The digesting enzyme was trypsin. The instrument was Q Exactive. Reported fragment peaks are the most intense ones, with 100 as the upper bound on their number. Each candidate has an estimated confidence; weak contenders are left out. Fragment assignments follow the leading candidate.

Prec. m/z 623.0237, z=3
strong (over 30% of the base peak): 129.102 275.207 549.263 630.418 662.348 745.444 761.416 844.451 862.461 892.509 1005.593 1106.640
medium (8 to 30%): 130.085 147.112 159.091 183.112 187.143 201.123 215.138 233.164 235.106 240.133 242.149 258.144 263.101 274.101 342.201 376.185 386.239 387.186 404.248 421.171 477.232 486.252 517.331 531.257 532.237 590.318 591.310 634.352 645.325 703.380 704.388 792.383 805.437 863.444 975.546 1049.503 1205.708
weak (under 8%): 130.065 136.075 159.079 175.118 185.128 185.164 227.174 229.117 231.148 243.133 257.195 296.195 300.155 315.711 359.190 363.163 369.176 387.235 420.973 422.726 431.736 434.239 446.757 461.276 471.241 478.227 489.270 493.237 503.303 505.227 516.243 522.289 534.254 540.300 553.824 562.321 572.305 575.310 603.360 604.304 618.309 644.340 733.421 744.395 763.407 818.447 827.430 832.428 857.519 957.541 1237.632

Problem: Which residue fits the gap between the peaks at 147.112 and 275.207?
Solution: Difference 128.095, in line with lysine (K) (residue mass 128.095).

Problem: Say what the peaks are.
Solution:
- 147.11: y1 +K
- 275.21: y2 +K
- 404.25: y3 +E
- 517.33: y4 +I
- 630.42: y5 +L
- 315.71: y5++
- 745.44: y6 +D
- 892.51: y7 +F
- 446.76: y7++
- 1005.59: y8 +L
- 503.30: y8++
- 1106.64: y9 +T
- 553.82: y9++
- 1205.71: y10 +V
- 603.36: y10++
- 434.24: b4
- 549.26: b5 +D
- 662.35: b6 +I
- 761.42: b7 +V
- 862.46: b8 +T
- 431.74: b8++
- 975.55: b9 +L
- 1237.63: b11 +FD
- 129.10: y1-H2O
- 130.09: y1-NH3
- 257.20: y2-H2O
- 386.24: y3-H2O
- 531.26: b5-H2O
- 532.24: b5-NH3
- 644.34: b6-H2O
- 645.33: b6-NH3
- 744.40: b7-NH3
- 844.45: b8-H2O
- 422.73: b8-H2O++
- 957.54: b9-H2O
- 634.35: a6
- 733.42: a7
- 183.11: internal VT-H2O
- 187.14: internal TL-CO
- 201.12: internal VT
- 215.14: internal TL
- 227.17: internal LI
- 229.12: internal DI
- 235.11: internal FS
- 240.13: internal EK-H2O
- 243.13: internal IE
- 258.14: internal EK
- 263.10: internal FD
- 274.10: internal SAD
- 300.16: internal ADI
- 342.20: internal DLI
- 376.19: internal LFD
- 387.19: internal SADI
- 421.17: internal FSAD
- 461.28: internal VTLF
- 471.24: internal DLIE
- 477.23: internal TLFD
- 489.27: internal LFDL

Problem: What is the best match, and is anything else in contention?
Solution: KFSADIVTLFDLIEKK - almost certain, 99%

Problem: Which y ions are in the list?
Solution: y1, y2, y3, y4, y5, y6, y7, y8, y9 and y10.

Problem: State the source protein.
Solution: Transaldolase (TAL1, P15019), residues 317 to 332.

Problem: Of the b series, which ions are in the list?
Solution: b4, b5, b6, b7, b8, b9 and b11.

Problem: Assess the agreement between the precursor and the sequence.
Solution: The calculated m/z equals 623.0240; accordingly, the error equals -0.5 ppm.